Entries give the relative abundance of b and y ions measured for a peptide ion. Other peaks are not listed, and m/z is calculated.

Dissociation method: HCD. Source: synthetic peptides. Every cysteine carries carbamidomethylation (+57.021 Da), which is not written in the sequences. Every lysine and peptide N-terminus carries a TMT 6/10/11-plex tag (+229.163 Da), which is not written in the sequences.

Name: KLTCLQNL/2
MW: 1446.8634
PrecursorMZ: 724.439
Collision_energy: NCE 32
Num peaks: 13
132.102 3 y1
246.145 5 y2
374.203 2 y3
481.299 28 b4++
537.841 34 b5++
587.428 8 b1
601.870 100 b6++
658.892 48 b7++
700.512 3 b2
801.560 3 b3
961.591 4 b4
1074.675 5 b5
1202.733 5 b6

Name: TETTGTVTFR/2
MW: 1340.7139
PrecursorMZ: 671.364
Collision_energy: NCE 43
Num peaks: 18
175.119 100 y1
322.187 21 y2
331.218 32 b1
423.235 15 y3
460.260 42 b2
522.303 11 y4
561.308 34 b3
623.351 6 y5
662.356 37 b4
680.373 17 y6
719.377 51 b5
781.420 17 y7
820.425 75 b6
882.468 33 y8
919.493 18 b7
1011.511 20 y9
1020.541 9 b8
1167.609 10 b9

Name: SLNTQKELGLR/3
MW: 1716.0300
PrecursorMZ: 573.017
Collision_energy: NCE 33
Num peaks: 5
175.119 67 y1
458.309 33 y4
630.372 100 b7++
715.424 67 b9++
771.966 67 b10++

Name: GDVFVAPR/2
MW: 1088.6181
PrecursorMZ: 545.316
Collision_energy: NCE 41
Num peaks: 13
175.119 31 y1
272.172 23 y2
287.192 5 b1
343.209 12 y3
402.219 49 b2
442.277 6 y4
501.287 51 b3
589.346 8 y5
648.355 100 b4
688.414 43 y6
747.424 43 b5
803.441 5 y7
818.461 14 b6

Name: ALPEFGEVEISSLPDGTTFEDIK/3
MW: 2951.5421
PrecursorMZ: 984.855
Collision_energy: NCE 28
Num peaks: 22
376.276 14 y1
414.291 8 b2
489.360 10 y2
604.387 4 y3
640.387 7 b4
676.351 47 y10++
732.893 6 y11++
733.429 10 y4
787.455 9 b5
844.477 6 b6
880.498 6 y5
973.519 34 b7
981.545 6 y6
1072.588 16 b8
1082.593 3 y7
1139.615 6 y8
1201.630 27 b9
1254.641 3 y9
1351.694 100 y10
1401.746 3 b11
1551.810 4 y12
1601.862 6 b13

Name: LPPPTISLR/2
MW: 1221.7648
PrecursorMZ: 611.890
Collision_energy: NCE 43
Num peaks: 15
175.119 24 y1
288.203 4 y2
343.254 72 b1
343.713 10 y6++
375.235 4 y3
392.240 22 y7++
440.307 8 b2
440.766 4 y8++
488.319 6 y4
589.367 5 y5
686.420 25 y6
735.460 6 b5
783.472 27 y7
848.544 1 b6
880.525 100 y8

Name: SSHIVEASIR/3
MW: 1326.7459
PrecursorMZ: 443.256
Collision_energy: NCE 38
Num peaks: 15
175.119 45 y1
271.150 49 b3++
288.203 4 y2
317.202 11 b1
327.692 9 b4++
375.235 7 y3
377.226 4 b5++
404.234 56 b2
441.748 2 b6++
446.272 33 y4
541.293 100 b3
575.315 48 y5
654.377 6 b4
674.383 57 y6
787.467 8 y7

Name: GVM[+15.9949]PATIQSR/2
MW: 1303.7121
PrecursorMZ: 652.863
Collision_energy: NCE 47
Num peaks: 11
175.119 98 y1
262.151 22 y2
287.192 100 b1
386.260 79 b2
390.210 14 y3
503.294 26 y4
533.295 30 b3
604.341 9 y5
675.378 7 y6
701.385 9 b5
772.431 52 y7

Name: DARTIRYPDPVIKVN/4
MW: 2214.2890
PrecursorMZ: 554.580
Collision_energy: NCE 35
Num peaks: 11
133.061 1 y1
286.671 1 b3++
345.197 26 b1
439.909 100 b9+++
472.260 2 b10+++
505.282 2 b11+++
589.387 3 y3
624.374 9 y14+++
659.359 4 b9++
702.471 3 y4
898.592 15 y6

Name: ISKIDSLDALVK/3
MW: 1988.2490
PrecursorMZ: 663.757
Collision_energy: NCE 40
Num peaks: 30
343.254 20 b1
376.276 56 y1
394.276 12 b3++
430.286 6 b2
450.818 8 b4++
475.344 38 y2
508.331 100 b5++
551.847 18 b6++
588.428 19 y3
608.389 8 b7++
659.465 43 y4
665.903 100 b8++
701.421 46 b9++
757.963 18 b10++
774.492 17 y5
780.492 3 y10++
787.544 4 b3
807.498 4 b11++
824.008 14 y11++
887.576 5 y6
900.628 3 b4
974.608 26 y7
1015.655 7 b5
1089.635 9 y8
1102.687 4 b6
1202.719 6 y9
1215.771 2 b7
1330.798 12 b8
1401.835 4 b9
1514.919 2 b10